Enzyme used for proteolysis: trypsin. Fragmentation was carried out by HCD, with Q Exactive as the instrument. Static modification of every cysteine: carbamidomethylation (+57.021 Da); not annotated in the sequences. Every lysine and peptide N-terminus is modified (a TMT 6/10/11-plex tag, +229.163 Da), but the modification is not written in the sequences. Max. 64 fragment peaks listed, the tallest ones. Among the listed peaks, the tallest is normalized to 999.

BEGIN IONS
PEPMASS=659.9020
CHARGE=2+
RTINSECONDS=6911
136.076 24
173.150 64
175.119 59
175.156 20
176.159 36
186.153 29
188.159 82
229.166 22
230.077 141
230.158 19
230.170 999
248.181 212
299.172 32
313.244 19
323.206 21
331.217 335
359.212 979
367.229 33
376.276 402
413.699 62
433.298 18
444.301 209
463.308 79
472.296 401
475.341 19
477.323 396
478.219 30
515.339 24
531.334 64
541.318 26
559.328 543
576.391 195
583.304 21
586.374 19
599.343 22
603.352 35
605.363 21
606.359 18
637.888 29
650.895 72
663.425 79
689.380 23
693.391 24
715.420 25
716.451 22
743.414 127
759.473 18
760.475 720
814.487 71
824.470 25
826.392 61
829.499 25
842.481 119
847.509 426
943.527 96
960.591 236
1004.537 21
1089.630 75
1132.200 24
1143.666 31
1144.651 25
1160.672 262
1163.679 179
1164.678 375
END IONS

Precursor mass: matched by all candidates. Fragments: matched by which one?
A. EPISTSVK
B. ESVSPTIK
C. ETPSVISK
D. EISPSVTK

D, i.e. EISPSVTK.

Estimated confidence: very strong
Labelled peaks:
* 230.170 = cleaved tag
* 323.206 = y4-H2O 2+
* 331.217 = a1
* 359.212 = b1
* 376.276 = y1
* 444.301 = a2
* 472.296 = b2
* 477.323 = y2
* 531.334 = a3
* 541.318 = b3-H2O
* 559.328 = b3
* 576.391 = y3
* 650.895 = p-H2O 2+
* 663.425 = y4
* 715.420 = a5
* 743.414 = b5
* 760.475 = y5
* 814.487 = a6
* 824.470 = b6-H2O
* 829.499 = y6-H2O
* 842.481 = b6
* 847.509 = y6
* 943.527 = b7
* 960.591 = y7